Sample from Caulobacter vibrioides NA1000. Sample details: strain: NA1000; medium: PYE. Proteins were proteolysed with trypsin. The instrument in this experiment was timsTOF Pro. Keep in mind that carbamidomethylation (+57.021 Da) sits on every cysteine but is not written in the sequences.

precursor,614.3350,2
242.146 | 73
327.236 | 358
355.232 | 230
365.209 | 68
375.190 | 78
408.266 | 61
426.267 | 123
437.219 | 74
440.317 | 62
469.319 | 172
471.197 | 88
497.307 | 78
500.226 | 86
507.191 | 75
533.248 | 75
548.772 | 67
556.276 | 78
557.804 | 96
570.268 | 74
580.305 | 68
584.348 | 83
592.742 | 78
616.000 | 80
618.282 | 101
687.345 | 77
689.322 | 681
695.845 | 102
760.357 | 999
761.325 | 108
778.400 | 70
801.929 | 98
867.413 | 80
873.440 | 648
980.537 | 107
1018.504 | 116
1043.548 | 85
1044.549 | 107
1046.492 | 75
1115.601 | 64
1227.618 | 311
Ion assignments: [(618.282, "y5"), (689.322, "y6"), (760.357, "y7"), (873.440, "y8"), (437.219, "y8^2"), (1043.548, "y10"), (557.804, "y11^2"), (242.146, "b3"), (355.232, "b4"), (327.236, "a4"), (1044.549, "y10 iso1")]
Best candidate: IAGLIAANEAER
Reliability: 99%
PTMs: none
Precursor error: -5.3 ppm
Explained intensity: 56%
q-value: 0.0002
Source protein: Transcriptional regulatory protein FlbD (flbD, P17899)
Organism: Caulobacter vibrioides
Order taken from the database: N8-R12